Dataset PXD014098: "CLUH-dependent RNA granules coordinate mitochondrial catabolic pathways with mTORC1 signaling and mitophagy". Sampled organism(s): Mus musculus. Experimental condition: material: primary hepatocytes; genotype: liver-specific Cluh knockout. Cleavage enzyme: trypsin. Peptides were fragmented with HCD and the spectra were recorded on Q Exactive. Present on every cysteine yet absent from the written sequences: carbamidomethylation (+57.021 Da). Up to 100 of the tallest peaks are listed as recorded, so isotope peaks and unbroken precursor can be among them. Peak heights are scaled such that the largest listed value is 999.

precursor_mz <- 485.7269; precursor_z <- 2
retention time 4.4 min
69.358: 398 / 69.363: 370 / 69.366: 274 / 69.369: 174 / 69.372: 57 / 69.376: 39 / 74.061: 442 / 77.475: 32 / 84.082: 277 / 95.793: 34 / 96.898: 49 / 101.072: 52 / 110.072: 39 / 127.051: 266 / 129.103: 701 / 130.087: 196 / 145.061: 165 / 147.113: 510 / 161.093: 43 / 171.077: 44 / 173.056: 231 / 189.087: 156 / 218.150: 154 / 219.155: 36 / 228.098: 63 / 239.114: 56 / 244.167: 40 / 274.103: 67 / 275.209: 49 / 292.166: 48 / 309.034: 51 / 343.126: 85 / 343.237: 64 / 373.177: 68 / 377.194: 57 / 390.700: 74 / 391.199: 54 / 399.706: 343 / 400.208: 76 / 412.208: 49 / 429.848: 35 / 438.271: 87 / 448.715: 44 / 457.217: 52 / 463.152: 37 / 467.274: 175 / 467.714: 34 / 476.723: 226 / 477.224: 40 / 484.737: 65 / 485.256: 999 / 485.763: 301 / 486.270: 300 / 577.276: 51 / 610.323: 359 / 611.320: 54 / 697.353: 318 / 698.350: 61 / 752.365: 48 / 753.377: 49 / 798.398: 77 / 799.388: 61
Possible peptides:
1. GDTSGDYKK - 99%
Molecular formula: C40H63N11O17 | Calculated monoisotopic mass: 969.4403 Da | Precursor mass error: -1.1 ppm | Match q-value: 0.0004 | Protein: Annexin A5 (Anxa5, P48036) | Organism: Mus musculus | Order not fixed by the main ion series: G5-D6
Identified fragments: 147.113 y1, 275.209 y2, 438.271 y3, 610.323 y5, 697.353 y6, 798.398 y7, 399.706 y7^2, 457.217 y8^2, 173.056 b2, 274.103 b3, 129.103 y1-H2O, 130.087 y1-NH3, 390.700 y7-H2O^2, 343.126 b4-H2O, 145.061 a2, 476.723 precursor-H2O^2, 74.061 imm(T), 84.082 imm(K-NH3), 391.199 y7-H2O^2 isotope, 400.208 y7^2 isotope, 477.224 precursor-H2O^2 isotope, 698.350 y6 isotope